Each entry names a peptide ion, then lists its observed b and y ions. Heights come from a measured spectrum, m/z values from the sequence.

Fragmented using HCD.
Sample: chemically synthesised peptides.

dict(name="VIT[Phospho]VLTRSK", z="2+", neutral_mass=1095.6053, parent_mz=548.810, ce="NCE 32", m_z=[604.38, 147.11, 703.45, 491.29, 213.16, 442.73, 884.46, 394.17, 390.25], ab=[100.00, 54.00, 47.00, 41.99, 33.01, 18.01, 13.00, 11.00, 8.00], label=["y(5)", "y(1)", "y(6)", "y(4)", "b(2)", "y(7)^2+", "y(7)", "b(3)", "y(3)"])

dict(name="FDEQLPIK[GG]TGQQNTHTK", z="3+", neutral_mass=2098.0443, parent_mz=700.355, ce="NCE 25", m_z=[733.89, 790.43, 263.10, 633.29, 520.20, 918.98, 976.50, 976.98, 1014.50, 392.15, 628.82, 913.45, 854.46, 248.16, 600.31, 685.36, 728.37, 147.11, 507.75, 856.43, 1256.63, 1466.77, 385.22, 457.23, 843.42], ab=[100.00, 25.00, 15.00, 13.00, 12.00, 11.00, 10.00, 10.00, 9.00, 7.00, 7.00, 7.00, 5.00, 3.00, 3.00, 3.00, 3.00, 2.00, 2.00, 2.00, 2.00, 2.00, 1.00, 1.00, 1.00], label=["y(12)^2+", "y(13)^2+", "b(2)", "b(5)", "b(4)", "y(15)^2+", "y(16)^2+", "b(16)^2+", "y(9)", "b(3)", "y(10)^2+", "y(8)", "y(14)^2+", "y(2)", "y(5)", "y(11)^2+", "y(6)", "y(1)", "y(9)^2+", "y(7)", "y(10)", "y(12)", "y(3)", "y(8)^2+", "b(7)"])

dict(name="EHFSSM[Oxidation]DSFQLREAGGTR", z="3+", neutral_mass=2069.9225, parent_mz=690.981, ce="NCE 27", m_z=[902.92, 829.38, 267.11, 611.32, 785.87, 414.18, 742.35, 668.83, 461.25, 494.27], ab=[100.00, 61.91, 47.61, 26.98, 19.04, 17.46, 7.93, 6.35, 3.17, 3.17], label=["y(16)^2+", "y(15)^2+", "b(2)", "y(11)^2+", "y(14)^2+", "b(3)", "y(13)^2+", "y(12)^2+", "y(5)", "y(9)^2+"])

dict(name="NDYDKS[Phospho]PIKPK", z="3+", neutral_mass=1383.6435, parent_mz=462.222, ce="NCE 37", m_z=[244.17, 372.26, 582.40, 147.11, 230.08, 291.70, 485.34, 439.25, 393.14, 578.29, 496.76, 749.40, 508.17], ab=[100.00, 34.01, 25.00, 18.01, 14.00, 11.00, 9.00, 5.00, 4.00, 4.00, 3.00, 3.00, 2.00], label=["y(2)", "y(3)", "y(5)", "y(1)", "b(2)", "y(5)^2+", "y(4)", "y(7)^2+", "b(3)", "y(9)^2+", "y(8)^2+", "y(6)", "b(4)"])

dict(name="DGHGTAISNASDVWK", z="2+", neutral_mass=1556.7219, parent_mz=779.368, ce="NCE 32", m_z=[333.19, 310.11, 1248.62, 906.43, 539.22, 652.30, 1126.48, 693.34, 1019.52, 147.11, 367.14, 468.18, 1090.55, 1225.54, 432.26, 1191.60, 634.32, 705.36, 819.40, 924.42, 547.29, 853.38, 721.85, 427.19, 462.71, 563.74, 1011.45, 1411.62, 706.32], ab=[100.00, 79.98, 79.98, 73.00, 54.98, 52.98, 52.98, 48.00, 38.99, 37.99, 37.01, 37.01, 34.01, 34.01, 33.01, 31.01, 26.00, 15.00, 15.00, 15.00, 14.00, 13.00, 12.00, 8.00, 6.00, 6.00, 6.00, 6.00, 5.00], label=["y(2)", "b(3)", "y(12)", "y(8)", "b(6)", "b(7)", "b(12)", "y(13)^2+", "y(9)", "y(1)", "b(4)", "b(5)", "y(10)", "b(13)", "y(3)", "y(11)", "y(5)", "y(6)", "y(7)", "b(10)", "y(4)", "b(9)", "y(14)^2+", "b(9)^2+", "b(10)^2+", "b(12)^2+", "b(11)", "b(14)", "b(14)^2+"])